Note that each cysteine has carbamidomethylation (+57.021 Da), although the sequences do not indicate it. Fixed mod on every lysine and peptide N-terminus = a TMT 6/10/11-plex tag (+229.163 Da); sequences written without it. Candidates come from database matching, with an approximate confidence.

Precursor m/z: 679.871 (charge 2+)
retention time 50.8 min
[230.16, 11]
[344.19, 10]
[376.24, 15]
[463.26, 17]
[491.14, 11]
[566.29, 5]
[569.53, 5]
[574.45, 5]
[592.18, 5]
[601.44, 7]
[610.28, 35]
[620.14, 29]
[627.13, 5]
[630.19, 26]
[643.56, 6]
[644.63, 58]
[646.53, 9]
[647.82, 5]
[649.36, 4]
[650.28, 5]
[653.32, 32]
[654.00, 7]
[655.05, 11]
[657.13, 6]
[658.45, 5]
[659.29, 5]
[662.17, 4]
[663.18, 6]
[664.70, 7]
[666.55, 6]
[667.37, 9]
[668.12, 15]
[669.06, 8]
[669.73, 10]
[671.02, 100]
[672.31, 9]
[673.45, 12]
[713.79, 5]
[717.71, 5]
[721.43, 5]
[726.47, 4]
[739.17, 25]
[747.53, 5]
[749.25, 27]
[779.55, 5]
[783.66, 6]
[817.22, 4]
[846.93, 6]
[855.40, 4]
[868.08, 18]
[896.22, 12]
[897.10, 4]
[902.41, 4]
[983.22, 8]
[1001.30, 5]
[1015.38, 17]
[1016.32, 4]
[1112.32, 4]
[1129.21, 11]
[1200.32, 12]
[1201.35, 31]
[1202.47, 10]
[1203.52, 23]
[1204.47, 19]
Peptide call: NFEEFSK - 99%
Chemical formula: C57[13C]8H97N11[15N]2O18
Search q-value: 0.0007
Peak assignments:
671.02 → precursor-H2O 2+
610.28 → y3
620.14 → b3
749.25 → b4
739.17 → y4
463.26 → y2 or a2
1015.38 → y6
376.24 → y1
896.22 → b5
491.14 → b2
344.19 → b1
983.22 → b6
897.10 → b5 M+1
1016.32 → y6 M+1

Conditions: Material from Mus musculus was analysed. Digestion: trypsin. MS/MS fragmentation: CID. Expect fragment mass errors of up to 0.5 m/z.